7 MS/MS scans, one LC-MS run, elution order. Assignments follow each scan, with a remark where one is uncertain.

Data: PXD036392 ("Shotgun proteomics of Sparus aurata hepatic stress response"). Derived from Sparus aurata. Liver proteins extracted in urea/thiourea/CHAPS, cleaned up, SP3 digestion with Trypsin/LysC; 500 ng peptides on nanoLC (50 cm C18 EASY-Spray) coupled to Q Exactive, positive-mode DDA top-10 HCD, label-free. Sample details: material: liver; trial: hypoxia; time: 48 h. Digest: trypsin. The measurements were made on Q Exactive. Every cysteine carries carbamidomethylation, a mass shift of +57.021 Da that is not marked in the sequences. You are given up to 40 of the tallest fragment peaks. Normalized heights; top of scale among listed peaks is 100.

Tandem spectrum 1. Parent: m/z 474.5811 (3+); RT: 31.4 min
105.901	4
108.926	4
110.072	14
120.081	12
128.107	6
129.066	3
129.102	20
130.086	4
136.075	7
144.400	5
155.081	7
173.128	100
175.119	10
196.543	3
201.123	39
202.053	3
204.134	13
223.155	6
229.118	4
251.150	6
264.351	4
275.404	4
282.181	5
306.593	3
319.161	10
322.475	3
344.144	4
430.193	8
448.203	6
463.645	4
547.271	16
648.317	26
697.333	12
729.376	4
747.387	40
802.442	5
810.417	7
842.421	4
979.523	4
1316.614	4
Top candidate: no peptide assigned

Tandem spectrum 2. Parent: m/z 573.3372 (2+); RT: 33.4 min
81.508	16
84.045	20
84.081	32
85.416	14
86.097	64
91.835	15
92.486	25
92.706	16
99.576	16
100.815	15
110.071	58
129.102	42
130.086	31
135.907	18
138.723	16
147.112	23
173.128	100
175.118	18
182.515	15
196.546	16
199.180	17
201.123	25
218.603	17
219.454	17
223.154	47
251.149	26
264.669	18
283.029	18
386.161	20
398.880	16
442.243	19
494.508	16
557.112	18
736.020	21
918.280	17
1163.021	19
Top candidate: unassigned

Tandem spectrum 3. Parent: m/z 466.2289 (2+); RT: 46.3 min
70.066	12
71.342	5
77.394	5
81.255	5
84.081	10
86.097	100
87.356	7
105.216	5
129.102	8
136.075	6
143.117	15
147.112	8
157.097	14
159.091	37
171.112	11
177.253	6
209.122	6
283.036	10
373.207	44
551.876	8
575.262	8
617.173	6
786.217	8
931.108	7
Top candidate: LGWSDPEK, probability 0.60
Matched peaks: 147.11 y1, 373.21 y3, 575.26 y5, 171.11 b2, 129.10 y1-H2O, 143.12 a2, 70.07 imm P, 84.08 imm K-NH3, 86.10 imm L/I, 159.09 imm W

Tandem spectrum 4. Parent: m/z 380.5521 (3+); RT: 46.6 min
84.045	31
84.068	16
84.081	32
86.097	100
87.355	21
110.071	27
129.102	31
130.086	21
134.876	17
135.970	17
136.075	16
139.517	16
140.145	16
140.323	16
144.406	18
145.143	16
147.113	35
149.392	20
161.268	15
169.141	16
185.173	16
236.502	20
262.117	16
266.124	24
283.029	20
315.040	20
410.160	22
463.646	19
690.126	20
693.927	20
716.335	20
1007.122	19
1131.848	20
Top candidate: unidentified

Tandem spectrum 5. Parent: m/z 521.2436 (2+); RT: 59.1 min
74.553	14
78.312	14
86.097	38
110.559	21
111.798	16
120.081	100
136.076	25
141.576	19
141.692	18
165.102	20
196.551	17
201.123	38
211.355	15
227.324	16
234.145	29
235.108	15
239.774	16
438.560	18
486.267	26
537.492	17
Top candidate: not identified

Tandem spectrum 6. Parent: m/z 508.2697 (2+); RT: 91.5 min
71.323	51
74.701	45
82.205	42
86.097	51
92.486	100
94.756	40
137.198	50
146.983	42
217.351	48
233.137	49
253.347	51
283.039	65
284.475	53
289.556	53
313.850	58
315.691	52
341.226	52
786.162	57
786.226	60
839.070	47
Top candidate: none found

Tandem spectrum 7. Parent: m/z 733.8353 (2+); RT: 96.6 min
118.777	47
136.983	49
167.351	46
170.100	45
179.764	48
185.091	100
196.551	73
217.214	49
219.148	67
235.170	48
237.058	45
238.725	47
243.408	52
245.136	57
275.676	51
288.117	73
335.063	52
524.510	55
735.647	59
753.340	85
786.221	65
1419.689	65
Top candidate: no peptide assigned